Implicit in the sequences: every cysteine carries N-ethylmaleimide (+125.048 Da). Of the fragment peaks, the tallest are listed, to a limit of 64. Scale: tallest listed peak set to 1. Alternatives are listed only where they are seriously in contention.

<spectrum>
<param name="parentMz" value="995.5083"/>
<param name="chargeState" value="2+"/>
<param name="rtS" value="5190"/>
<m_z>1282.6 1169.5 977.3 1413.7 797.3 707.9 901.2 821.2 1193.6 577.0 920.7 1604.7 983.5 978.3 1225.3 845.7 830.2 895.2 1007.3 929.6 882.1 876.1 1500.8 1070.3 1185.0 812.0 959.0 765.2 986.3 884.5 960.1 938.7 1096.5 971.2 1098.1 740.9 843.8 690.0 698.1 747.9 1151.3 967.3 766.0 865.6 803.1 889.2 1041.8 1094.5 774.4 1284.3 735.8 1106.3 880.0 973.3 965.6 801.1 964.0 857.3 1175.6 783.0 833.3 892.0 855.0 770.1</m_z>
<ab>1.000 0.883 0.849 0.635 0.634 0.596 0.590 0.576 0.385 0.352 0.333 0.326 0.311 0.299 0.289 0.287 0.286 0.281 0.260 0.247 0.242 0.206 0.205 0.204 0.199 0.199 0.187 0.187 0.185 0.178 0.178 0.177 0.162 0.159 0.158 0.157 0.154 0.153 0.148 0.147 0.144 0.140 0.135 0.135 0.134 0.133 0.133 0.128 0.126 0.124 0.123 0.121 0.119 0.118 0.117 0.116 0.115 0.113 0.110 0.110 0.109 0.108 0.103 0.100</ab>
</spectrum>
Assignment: LSGKPTNVSVSVIMSEGDGI - confident
Modifications: none | Elemental formula: C84H144N22O31S | Backbone bonds with an ion: 11 of 19 | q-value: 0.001 | Precursor neutral mass: 1989.002 Da | Order taken from the database: L1-K4, P5-N7, E16-D18, G19-I20
What each peak is: 577.0: y(6), 698.1: b(7), 707.9: y(7), 797.3: b(8), 821.2: y(8), 884.5: b(9), 901.2: b(18)++, 965.6: b(10)-H2O, 983.5: b(10), 986.3: precursor-H2O++, 1007.3: y(10), 1070.3: b(11), 1106.3: y(11), 1169.5: b(12), 1193.6: y(12), 1282.6: b(13), 1413.7: b(14), 1500.8: b(15), 1604.7: y(16)

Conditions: Digestion enzyme: trypsin. The instrument in this experiment was Orbitrap Fusion Lumos; ions were fragmented by CID. Fragment masses are of low resolution, good to about 0.5 m/z.